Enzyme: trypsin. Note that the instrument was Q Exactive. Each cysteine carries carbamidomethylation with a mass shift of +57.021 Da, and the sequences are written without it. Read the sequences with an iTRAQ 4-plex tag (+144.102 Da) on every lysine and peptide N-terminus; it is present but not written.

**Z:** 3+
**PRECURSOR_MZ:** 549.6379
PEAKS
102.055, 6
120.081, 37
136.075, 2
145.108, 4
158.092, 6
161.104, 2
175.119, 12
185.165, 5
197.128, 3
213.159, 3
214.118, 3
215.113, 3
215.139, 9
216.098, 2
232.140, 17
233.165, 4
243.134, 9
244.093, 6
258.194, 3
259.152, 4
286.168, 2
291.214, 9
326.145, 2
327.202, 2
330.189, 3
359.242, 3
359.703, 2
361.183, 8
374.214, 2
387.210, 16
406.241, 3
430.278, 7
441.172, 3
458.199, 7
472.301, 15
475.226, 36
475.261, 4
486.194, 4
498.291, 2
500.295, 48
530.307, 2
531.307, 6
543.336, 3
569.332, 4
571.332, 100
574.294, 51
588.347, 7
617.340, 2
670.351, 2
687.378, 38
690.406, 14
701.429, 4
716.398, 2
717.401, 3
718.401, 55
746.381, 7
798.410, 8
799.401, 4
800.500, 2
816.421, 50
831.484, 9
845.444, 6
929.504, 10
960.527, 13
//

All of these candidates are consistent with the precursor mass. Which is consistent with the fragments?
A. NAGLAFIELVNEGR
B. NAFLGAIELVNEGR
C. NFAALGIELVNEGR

Choice A, NAGLAFIELVNEGR. Number of matched b and y ions: 16 for A, 13 for B and 12 for C.

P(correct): 99%
Ions assigned: 102.055 imm(E); 120.081 imm(F); 145.108 intact tag; 158.092 y1-NH3+; 175.119 y1+; 185.165 internal-LV-CO; 213.159 internal-LV; 214.118 internal-VN; 215.113 y2-NH3+; 215.139 internal-IE-CO; 216.098 internal-NE-CO; 232.140 y2+; 243.134 internal-IE; 244.093 internal-NE; 259.152 b1+; 327.202 internal-LVN; 330.189 b2+; 361.183 y3+; 387.210 b3+; 458.199 y4-NH3+; 472.301 a4+; 475.226 y4+; 500.295 b4+; 543.336 a5+; 571.332 b5+; 574.294 y5+; 670.351 y6-NH3+; 687.378 y6+; 690.406 a6+; 718.401 b6+; 798.410 y7-H2O+; 799.401 y7-NH3+; 816.421 y7+; 831.484 b7+; 929.504 y8+; 960.527 b8+